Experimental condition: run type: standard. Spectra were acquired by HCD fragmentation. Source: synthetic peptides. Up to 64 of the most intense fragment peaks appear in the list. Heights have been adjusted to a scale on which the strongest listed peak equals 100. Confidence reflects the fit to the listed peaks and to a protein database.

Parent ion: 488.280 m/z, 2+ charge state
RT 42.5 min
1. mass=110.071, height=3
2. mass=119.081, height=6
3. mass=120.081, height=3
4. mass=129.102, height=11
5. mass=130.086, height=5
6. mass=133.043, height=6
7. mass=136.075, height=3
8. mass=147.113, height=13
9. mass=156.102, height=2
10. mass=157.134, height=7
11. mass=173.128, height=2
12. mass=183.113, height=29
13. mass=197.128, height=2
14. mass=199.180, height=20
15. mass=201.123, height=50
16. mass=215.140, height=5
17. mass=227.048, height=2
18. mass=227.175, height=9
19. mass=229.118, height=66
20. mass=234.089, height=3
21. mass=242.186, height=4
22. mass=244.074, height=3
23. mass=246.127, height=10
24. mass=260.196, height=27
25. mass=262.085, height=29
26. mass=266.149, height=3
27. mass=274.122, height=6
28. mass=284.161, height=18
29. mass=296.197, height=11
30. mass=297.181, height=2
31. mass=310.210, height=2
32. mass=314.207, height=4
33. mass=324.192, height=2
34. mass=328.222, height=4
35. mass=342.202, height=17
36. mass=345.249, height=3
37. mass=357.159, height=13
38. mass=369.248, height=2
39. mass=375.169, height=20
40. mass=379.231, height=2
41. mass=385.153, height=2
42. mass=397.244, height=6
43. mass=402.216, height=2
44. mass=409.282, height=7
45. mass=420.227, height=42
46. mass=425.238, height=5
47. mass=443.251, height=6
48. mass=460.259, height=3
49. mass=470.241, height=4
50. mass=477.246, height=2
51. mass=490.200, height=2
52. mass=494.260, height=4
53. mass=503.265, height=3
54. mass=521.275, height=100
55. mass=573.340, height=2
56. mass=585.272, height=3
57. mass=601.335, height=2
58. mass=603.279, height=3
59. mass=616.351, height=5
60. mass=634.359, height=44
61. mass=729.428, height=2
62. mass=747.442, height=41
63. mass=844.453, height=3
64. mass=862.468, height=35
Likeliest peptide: LDLITC[+57.0215]LK
Conf.: 99%
Lower-ranked matches: n/a
Mods: carbamidomethylation on C6
Monoisotopic mass: 974.5471 Da
Matched intensity: 81%
Precursor neutral mass: 974.545 Da
Order not shown by the fragments: none
Peak annotations:
y4: 521.28
b2: 229.12
a2: 201.12
y5: 634.36
y3: 420.23
y6: 747.44
y7: 862.47
int. TC[+57.0215]: 262.09
y2: 260.20
int. ITC[+57.0215]: 375.17
int. LI-CO: 199.18
b3: 342.20
y1: 147.11
int. ITC[+57.0215]-H2O: 357.16
y1-H2O: 129.10
int. C[+57.0215]L-CO: 246.13
int. LI: 227.18
immonium C(cam): 133.04
int. C[+57.0215]L: 274.12
int. DLIT: 443.25
y1-NH3: 130.09
y5-H2O: 616.35
int. IT: 215.14
int. LIT: 328.22
a3: 314.21
y2-H2O: 242.19
y4-H2O: 503.27
y7-H2O: 844.45
int. TC[+57.0215]-H2O: 244.07
int. TC[+57.0215]-CO: 234.09
b3-H2O: 324.19
int. IT-H2O: 197.13
y3-H2O: 402.22
y6-H2O: 729.43
int. LIT-H2O: 310.21